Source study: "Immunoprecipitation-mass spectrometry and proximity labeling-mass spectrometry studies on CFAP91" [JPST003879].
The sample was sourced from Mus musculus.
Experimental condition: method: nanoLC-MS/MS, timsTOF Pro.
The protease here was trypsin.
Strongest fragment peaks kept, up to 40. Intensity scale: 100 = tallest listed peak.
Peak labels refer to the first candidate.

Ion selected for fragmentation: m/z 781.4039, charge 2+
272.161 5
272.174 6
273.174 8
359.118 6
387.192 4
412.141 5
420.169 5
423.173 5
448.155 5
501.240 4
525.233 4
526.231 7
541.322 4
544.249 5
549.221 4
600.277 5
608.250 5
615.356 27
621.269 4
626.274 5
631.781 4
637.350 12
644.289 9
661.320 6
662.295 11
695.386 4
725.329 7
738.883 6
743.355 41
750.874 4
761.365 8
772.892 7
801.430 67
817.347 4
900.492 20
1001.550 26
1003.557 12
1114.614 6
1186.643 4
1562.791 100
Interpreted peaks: 272.17 -> y2, 615.36 -> y6, 801.43 -> y7, 900.49 -> y8, 1001.55 -> y9, 662.30 -> b7, 761.37 -> b8, 359.12 -> b4-H2O, 644.29 -> b7-H2O, 743.36 -> b8-H2O, 772.89 -> p-NH3(2+), 272.16 -> int(SAL)
Candidates:
#1 SSDSALTVWGTGKPR | 0.90
PTMs: none; Molecular formula: C67H108N20O23; Calculated monoisotopic mass: 1560.7896 Da; Share of listed intensity explained: 48%; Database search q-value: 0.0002; From protein: GDP-L-fucose synthase (Gfus, P23591); Location: 200-214; Observed mass: 1560.793 Da